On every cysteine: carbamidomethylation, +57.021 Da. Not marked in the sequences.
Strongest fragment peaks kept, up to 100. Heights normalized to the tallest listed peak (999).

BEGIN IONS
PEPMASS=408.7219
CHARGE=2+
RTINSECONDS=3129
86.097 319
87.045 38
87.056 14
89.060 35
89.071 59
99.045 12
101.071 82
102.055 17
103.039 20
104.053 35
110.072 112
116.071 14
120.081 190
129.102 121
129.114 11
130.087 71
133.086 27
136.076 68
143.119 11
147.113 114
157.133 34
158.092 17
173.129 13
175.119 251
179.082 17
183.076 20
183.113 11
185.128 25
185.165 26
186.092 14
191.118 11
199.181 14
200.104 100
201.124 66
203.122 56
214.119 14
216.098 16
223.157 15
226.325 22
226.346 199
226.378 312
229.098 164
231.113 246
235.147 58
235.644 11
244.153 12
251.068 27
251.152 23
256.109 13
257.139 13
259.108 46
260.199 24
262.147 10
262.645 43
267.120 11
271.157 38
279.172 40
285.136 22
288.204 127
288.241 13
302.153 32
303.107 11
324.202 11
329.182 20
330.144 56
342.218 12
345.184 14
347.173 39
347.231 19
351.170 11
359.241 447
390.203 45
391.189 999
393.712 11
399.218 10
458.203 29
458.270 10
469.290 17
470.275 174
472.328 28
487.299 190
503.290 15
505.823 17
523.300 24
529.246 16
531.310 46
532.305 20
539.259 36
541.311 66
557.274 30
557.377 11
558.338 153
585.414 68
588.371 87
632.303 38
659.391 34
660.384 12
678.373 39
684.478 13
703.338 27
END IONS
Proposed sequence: (-17.03)-QFAQALR
Confidence: high, 99%
Next best: none
Mods: cyclisation to pyroglutamate on the N-terminus | Explained intensity: 40% | Neutral mass: 815.429 Da | Residues whose order the peaks leave open: Q1-F2
Annotated peaks:
175.12 → y1
288.20 → y2
359.24 → y3
487.30 → y4
244.15 → y4 2+
558.34 → y5
259.11 → b2
330.14 → b3
458.20 → b4
529.25 → b5
158.09 → y1-NH3
342.22 → y3-NH3
469.29 → y4-H2O
470.28 → y4-NH3
541.31 → y5-NH3
271.16 → y5-NH3 2+
231.11 → a2
302.15 → a3
347.17 → int. FAQ
86.10 → immonium L/I
101.07 → immonium Q
120.08 → immonium F
129.11 → immonium R

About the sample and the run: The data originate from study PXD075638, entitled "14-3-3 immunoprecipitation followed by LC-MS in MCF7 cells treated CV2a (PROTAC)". The sample was sourced from Homo sapiens. Pan-14-3-3 antibody immunoprecipitation from 1 mg lysate on protein A/G magnetic beads, on-bead trypsin digestion, C18 desalting; nanoLC C18 50 cm, 68 min gradient, Orbitrap Exploris 480, DDA HCD positive mode. Recorded for this sample: strain: MCF7; material: cells; extract: pan-14-3-3 immunoprecipitation. Protease for the digest: trypsin. Fragmentation was carried out by HCD, with Orbitrap Exploris 480 as the instrument.